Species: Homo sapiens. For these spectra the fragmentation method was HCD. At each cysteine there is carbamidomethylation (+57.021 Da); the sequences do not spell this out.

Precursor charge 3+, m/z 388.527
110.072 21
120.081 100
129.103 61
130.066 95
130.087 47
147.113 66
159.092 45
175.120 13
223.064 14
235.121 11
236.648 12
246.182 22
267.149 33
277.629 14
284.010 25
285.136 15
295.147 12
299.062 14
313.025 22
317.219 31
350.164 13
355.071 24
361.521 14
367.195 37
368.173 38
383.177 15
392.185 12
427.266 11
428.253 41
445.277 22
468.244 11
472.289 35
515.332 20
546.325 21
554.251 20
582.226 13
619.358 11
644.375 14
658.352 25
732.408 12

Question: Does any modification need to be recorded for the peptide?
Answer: Yes. Reportable: oxidation on M1.

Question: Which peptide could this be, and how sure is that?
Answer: M[Oxidation]FHWTQAVK
Conf.: 99%

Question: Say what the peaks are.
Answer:
y1: 147.113
y2: 246.182
y3: 317.219
y4: 445.277
y5: 546.325
y6: 732.408
y1-H2O: 129.103
y1-NH3: 130.087
y4-H2O: 427.266
y4-NH3: 428.253
b3-CH4SO: 368.173
b4-CH4SO: 554.251
prec-CH4SO³⁺: 367.195
imm H: 110.072
imm F: 120.081
imm W: 159.092

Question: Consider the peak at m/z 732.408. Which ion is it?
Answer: m/z 732.408 is labelled y6, which refers to the last 6 residues (WTQAVK), charge 1+.

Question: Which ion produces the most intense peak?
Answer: The peak at m/z 120.081 is imm F: the immonium ion of phenylalanine.